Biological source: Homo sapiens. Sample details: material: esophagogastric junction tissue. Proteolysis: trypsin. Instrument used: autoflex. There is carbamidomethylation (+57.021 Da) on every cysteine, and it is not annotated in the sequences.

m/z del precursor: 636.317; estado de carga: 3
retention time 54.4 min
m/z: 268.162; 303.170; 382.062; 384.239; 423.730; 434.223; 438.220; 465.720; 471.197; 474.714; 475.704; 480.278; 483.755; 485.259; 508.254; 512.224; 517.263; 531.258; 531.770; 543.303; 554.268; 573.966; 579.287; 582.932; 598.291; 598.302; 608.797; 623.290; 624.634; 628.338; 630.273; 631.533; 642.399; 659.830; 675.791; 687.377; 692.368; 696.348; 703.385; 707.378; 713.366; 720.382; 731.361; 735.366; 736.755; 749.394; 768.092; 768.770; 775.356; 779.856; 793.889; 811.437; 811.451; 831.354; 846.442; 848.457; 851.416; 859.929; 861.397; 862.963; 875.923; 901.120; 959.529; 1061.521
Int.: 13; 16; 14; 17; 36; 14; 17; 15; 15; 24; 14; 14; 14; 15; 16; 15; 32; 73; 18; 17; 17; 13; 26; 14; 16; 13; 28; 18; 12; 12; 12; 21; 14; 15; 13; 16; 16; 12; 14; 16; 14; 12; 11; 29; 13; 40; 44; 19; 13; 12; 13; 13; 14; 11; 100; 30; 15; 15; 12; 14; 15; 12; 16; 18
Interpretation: STHIWAHDLPGLFEQR (confidence 90%)
Formula: C87H127N25O24; Intensity explained: 36%; Bonds covered: 7 of 15; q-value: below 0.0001
Peak assignments:
internal LPG 268.162
y7(2+) 423.730
b8-H2O(2+) 465.720
b8(2+) 474.714
y8(2+) 480.278
b9(2+) 531.258
y4 579.287
y5 692.368
b6 696.348
y6 749.394
b14-H2O(2+) 793.889
y7 846.442
y14-NH3(2+) 851.416
y14(2+) 859.929
y8 959.529
b9 1061.521